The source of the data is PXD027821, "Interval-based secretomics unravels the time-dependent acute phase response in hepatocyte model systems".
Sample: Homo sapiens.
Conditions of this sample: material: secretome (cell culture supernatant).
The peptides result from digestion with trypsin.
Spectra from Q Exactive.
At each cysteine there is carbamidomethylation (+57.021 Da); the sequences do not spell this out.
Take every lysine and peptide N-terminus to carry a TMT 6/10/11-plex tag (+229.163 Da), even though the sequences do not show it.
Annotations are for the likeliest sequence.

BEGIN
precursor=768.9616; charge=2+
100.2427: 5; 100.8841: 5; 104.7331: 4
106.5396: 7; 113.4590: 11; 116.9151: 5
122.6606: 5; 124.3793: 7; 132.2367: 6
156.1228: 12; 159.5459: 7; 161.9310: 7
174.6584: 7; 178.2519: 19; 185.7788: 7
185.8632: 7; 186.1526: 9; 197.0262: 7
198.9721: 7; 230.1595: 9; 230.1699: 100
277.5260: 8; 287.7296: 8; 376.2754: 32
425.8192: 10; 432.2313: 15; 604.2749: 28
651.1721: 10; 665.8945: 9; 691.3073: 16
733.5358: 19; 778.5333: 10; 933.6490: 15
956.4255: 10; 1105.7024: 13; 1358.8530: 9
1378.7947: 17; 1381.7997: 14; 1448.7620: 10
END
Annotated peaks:
230.1699,intact tag
376.2754,y1
432.2313,b2
604.2749,b4
691.3073,b5
733.5358,y2
933.6490,y4
1105.7024,y6
Sequence: SDGDSIKK, 0.98
Matched intensity: 48% | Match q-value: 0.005 | Taxon: Homo sapiens | Order not shown by the fragments: S1-D2, G3-D4